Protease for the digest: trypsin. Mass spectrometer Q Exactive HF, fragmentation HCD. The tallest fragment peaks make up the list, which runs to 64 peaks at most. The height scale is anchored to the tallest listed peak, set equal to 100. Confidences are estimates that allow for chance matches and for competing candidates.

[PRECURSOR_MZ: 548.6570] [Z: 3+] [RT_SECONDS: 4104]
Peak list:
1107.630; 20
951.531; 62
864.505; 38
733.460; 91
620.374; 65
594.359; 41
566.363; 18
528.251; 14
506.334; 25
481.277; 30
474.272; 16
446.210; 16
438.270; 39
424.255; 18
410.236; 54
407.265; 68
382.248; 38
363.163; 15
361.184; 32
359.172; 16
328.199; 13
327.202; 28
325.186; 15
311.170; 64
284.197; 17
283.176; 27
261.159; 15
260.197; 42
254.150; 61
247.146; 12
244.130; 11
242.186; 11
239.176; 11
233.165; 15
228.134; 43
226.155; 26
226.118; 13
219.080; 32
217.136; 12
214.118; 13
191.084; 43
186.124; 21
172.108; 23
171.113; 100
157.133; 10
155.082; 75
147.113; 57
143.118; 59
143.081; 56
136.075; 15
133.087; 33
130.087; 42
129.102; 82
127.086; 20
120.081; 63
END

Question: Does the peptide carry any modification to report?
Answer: Nope.

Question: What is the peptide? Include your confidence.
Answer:
1. VALPGVGVSMLNVFLK - 99%

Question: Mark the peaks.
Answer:
147.113 y1 +K
260.197 y2 +L
407.265 y3 +F
506.334 y4 +V
620.374 y5 +N
733.460 y6 +L
864.505 y7 +M
951.531 y8 +S
1107.630 y10 +GV
171.113 b2 +VA
284.197 b3 +L
438.270 b5 +PG
594.359 b7 +VG
129.102 y1-H2O
130.087 y1-NH3
242.186 y2-H2O
143.118 a2
566.363 a7
127.086 internal PG-CO
155.082 internal PG
186.124 internal NV-CO
191.084 internal SM-CO
214.118 internal NV
219.080 internal SM
226.118 internal GVS-H2O
228.134 internal LN
233.165 internal FL-CO
244.130 internal GVS
247.146 internal VF
254.150 internal PGV
261.159 internal FL
311.170 internal PGVG
327.202 internal LNV
359.172 internal MLN
410.236 internal PGVGV
446.210 internal SMLN
474.272 internal LNVF
120.081 immonium F

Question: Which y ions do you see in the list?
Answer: y1, y2, y3, y4, y5, y6, y7, y8 and y10.

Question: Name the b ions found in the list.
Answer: b2, b3, b5 and b7.

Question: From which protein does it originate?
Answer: Cytochrome c oxidase subunit 6A1, mitochondrial (Cox6a1, P43024), residues 47 to 62.